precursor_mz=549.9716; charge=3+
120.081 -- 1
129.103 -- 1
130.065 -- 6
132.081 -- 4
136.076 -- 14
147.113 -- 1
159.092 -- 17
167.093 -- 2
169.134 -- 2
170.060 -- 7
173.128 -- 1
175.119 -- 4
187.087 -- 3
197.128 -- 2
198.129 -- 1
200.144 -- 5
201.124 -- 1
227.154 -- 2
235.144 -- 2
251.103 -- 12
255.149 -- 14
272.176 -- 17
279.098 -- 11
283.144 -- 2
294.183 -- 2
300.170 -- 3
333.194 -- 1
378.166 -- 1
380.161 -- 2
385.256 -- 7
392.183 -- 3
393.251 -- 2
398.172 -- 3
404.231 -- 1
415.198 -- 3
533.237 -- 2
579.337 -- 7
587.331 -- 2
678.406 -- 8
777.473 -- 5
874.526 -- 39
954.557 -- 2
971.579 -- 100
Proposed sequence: WLDYVPPVVH(cam)PLR (confidence 90%)
Mods: carbamidomethylation on H10
Bond coverage: 9 of 12
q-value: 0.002
From protein: Acetyl-CoA carboxylase, putative (Tb08.10K10.720, Q57YR7)
Precursor neutral mass: 1646.893 Da
Order not shown by the fragments: W1-L2, Y4-V5, P11-L12
Peak assignments:
  136.076 imm Y
  159.092 imm W
  169.134 internal-VP-CO
  175.119 y1
  197.128 internal-VP
  251.103 internal-DY-CO
  272.176 a2
  279.098 internal-DY
  294.183 internal-VPP
  300.170 b2
  378.166 internal-DYV
  385.256 y3
  392.183 internal-LDY
  393.251 internal-VPPV
  415.198 b3
  579.337 y4
  587.331 internal-PPVVH(cam)
  678.406 y5
  777.473 y6
  874.526 y7
  954.557 y8-NH3
  971.579 y8

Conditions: The origin of the sample is Trypanosoma brucei. Experimental condition: material: cells; time: bloodstream form. Proteolytic enzyme: trypsin. MS used: Q Exactive. Fragment m/z values are singly charged equivalents where a charge could be assigned, and as recorded otherwise.